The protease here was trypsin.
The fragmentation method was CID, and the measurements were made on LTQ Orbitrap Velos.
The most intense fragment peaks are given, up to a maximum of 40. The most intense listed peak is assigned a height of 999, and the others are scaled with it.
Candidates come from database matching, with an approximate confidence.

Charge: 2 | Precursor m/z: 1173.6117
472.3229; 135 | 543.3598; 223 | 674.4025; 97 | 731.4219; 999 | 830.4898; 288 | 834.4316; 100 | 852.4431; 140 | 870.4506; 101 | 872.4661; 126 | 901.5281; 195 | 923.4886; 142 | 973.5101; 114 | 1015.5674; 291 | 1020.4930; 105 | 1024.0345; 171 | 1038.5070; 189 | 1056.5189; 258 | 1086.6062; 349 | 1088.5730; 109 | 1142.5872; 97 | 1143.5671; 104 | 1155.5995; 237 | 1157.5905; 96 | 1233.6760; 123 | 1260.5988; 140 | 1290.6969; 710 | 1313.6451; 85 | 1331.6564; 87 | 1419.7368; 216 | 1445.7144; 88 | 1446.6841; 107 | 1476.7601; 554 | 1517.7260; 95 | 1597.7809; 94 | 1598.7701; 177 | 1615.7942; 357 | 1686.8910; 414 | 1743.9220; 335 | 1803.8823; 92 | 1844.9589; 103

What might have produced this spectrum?
#1 GIETTTGPLGQ[+0.9840]GFANAVGMALALR | almost certain, 99%

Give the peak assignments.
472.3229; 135 y4+ | 543.3598; 223 y5+ | 674.4025; 97 y6+ | 731.4219; 999 y7+ | 830.4898; 288 y8+ | 834.4316; 100 ? | 852.4431; 140 b9-H2O+ | 870.4506; 101 b9+ | 872.4661; 126 y18++ | 901.5281; 195 y9+ | 923.4886; 142 ? | 973.5101; 114 y20++ | 1015.5674; 291 y10+ | 1020.4930; 105 ? | 1024.0345; 171 y21++ | 1038.5070; 189 b11-H2O+ | 1056.5189; 258 b11+ | 1086.6062; 349 y11+ | 1088.5730; 109 ? | 1142.5872; 97 ? | 1143.5671; 104 ? | 1155.5995; 237 ? | 1157.5905; 96 ? | 1233.6760; 123 y12+ | 1260.5988; 140 b13+ | 1290.6969; 710 y13+ | 1313.6451; 85 b14-H2O+ | 1331.6564; 87 b14+ | 1419.7368; 216 y14+ | 1445.7144; 88 ? | 1446.6841; 107 ? | 1476.7601; 554 y15+ | 1517.7260; 95 ? | 1597.7809; 94 b17-H2O+ | 1598.7701; 177 b17-NH3+ | 1615.7942; 357 b17+ | 1686.8910; 414 y17+ | 1743.9220; 335 y18+ | 1803.8823; 92 ? | 1844.9589; 103 y19+

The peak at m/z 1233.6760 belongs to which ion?
Peak m/z 1233.6760 -> y12+: the last 12 residues (FANAVGMALALR), charge 1+.

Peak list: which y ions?
y4, y5, y6, y7, y8, y9, y10, y11, y12, y13, y14, y15, y17, y18, y19, y20 and y21.

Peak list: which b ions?
b9, b11, b13, b14 and b17.

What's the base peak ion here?
The peak at m/z 731.4219 is assigned to y7+, which represents the last 7 residues (GMALALR), charge 1+.